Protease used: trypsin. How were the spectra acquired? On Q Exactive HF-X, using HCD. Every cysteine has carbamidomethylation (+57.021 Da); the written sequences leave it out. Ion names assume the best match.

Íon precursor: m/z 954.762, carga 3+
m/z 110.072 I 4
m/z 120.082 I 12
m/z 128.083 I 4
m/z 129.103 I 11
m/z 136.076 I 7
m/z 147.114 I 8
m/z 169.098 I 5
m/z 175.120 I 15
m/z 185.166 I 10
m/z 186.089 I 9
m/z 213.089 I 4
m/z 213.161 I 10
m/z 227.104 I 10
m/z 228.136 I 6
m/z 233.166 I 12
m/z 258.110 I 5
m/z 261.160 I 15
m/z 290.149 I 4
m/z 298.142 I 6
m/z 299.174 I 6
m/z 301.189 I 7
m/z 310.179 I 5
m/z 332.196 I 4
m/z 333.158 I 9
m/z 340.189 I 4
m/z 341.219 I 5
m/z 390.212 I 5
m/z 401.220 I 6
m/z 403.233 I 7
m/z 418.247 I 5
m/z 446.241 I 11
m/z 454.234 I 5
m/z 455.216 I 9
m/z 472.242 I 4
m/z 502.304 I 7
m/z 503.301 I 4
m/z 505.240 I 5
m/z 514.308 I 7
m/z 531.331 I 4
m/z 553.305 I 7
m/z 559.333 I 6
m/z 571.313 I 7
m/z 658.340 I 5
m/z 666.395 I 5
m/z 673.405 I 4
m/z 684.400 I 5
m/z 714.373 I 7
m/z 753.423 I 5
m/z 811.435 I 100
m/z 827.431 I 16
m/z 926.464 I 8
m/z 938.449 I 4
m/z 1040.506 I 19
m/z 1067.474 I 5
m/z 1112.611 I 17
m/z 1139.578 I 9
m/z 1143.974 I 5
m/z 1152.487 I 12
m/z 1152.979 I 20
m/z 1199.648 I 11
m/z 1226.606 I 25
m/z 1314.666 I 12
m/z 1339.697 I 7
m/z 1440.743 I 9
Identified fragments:
147.114	y1+ +K
310.179	y2+ +Y
1067.474	y8+
1152.487	y19++
261.160	b2+ +LF
332.196	b3+ +A
446.241	b4+ +N
559.333	b5+ +L
129.103	y1-H2O+
1143.974	y19-NH3++
926.464	b9-NH3+
233.166	a2+
418.247	a4+
531.331	a5+
110.072	immonium H
120.082	immonium F
136.076	immonium Y
1152.979	y19++ 13C
Match: LFANLPAESYNSCVNDHTDMCLYK [strong]
Formula: C123H184N32O41S3
Monoisotopic mass: 2861.2459 Da
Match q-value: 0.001
Stretches of unproven order: L1-F2, P6-D16, H17-L22
Probable second peptide in the scan: VLAGETLSVNDPPDVLDR [z=2] - y1+ 175.120, b2+ 213.161, y2+ 290.149, b4+ 341.219, y3+ 403.233, y4+ 502.304, b6+ 571.313, b7+ 684.400, y7+ 811.435, y9+ 1040.506, y10+ 1139.578, y11+ 1226.606, y12+ 1339.697, y13+ 1440.743